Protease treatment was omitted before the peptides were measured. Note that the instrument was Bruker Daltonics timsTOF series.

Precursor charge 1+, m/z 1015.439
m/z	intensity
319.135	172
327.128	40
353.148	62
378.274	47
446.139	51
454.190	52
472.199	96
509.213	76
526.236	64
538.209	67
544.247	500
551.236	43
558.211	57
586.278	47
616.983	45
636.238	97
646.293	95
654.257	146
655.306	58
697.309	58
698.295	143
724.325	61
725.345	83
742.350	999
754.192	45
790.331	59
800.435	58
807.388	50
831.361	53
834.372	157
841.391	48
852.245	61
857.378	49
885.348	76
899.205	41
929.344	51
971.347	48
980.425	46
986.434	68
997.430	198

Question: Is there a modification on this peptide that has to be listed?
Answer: No, nothing to report.

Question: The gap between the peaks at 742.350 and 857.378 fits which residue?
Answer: The residue mass of aspartate (D) is 115.027, which matches the gap of 115.028.

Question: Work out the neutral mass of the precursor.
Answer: Neutral mass = 1 × (m/z − 1.00728) = 1014.432 Da.

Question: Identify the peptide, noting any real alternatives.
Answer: GTDPTPQHY
Confidence: very strong

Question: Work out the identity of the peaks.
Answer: {"y6": 742.35, "y4": 544.25, "p-18": 997.43, "y2": 319.14, "b8": 834.37, "b5": 472.20, "y6-17": 725.35, "y4-18": 526.24, "b4-18": 353.15, "y6-18": 724.33, "b7": 697.31, "b5-18": 454.19, "y7": 857.38, "b6-18": 551.24}

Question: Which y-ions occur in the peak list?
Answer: y2, y4, y6 and y7.

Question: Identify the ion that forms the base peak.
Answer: The annotation at m/z 742.350 is y6, which stands for the last 6 residues (PTPQHY), charge 1+.